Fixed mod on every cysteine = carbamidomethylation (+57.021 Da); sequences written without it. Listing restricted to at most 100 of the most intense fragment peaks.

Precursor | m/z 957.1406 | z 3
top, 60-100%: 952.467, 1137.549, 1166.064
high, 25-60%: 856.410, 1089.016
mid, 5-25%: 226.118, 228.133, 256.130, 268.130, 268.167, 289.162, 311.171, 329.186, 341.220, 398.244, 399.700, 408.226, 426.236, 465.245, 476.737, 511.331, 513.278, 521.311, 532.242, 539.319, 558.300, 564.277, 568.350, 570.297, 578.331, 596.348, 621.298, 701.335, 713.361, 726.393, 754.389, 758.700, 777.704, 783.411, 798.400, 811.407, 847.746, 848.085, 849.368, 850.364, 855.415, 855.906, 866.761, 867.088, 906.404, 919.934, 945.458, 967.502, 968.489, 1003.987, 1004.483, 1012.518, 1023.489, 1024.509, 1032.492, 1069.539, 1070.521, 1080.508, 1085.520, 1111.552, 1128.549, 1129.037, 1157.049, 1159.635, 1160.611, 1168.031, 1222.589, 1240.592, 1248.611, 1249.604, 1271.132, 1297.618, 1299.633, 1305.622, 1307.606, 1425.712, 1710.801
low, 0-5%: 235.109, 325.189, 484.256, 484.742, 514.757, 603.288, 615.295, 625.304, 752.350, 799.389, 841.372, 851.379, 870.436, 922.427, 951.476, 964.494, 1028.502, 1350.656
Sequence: GLTGPIGPP(ox)GPAGAP(ox)GDKGESGPSGPAGPTGAR - 90%
PTMs: oxidation on P9 and oxidation on P15
Error: -0.1 ppm
Intensity explained: 59%
Backbone bonds with an ion: 21 of 32
Protein's organism: Homo sapiens
Order not fixed by the main ion series: G1-T3, P11-A12, G13-A14, G16-D17, P26-A27, G28-R33
Annotated peaks:
226.118 → int(GPA)
256.130 → int(TGP)
268.130 → int(GPP(ox))
268.167 → int(GPI)
311.171 → b4-H2O
325.189 → int(GPIG)
329.186 → b4
408.226 → b5-H2O
426.236 → b5
484.256 → y11++
521.311 → b6-H2O
539.319 → b6
558.300 → y6
568.350 → a7
578.331 → b7-H2O
596.348 → b7
713.361 → y16++
726.393 → y8
783.411 → y9
799.389 → y18++
855.906 → y19++
856.410 → y19++ 13C
866.761 → y30+++
867.088 → y30+++ 13C
870.436 → y10
919.934 → y21++
951.476 → precursor-NH3+++
967.502 → y11
1003.987 → y23++
1004.483 → y23++ 13C
1023.489 → y24-H2O++
1024.509 → y12
1032.492 → y24++
1080.508 → y25-NH3++
1089.016 → y25++
1111.552 → y13
1128.549 → y26-H2O++
1129.037 → y26-NH3++
1137.549 → y26++
1157.049 → y27-H2O++
1166.064 → y27++
1222.589 → y28++
1240.592 → y14
1271.132 → y29++
1297.618 → y15
1299.633 → y30++
1425.712 → y16
1710.801 → y19

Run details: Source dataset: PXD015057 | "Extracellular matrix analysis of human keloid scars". Organism: Homo sapiens. Sample conditions: material: dermis (de-epithelialized skin); extract: 4 M guanidine hydrochloride (integral ECM fraction). The protease here was trypsin. Spectra were acquired on Q Exactive.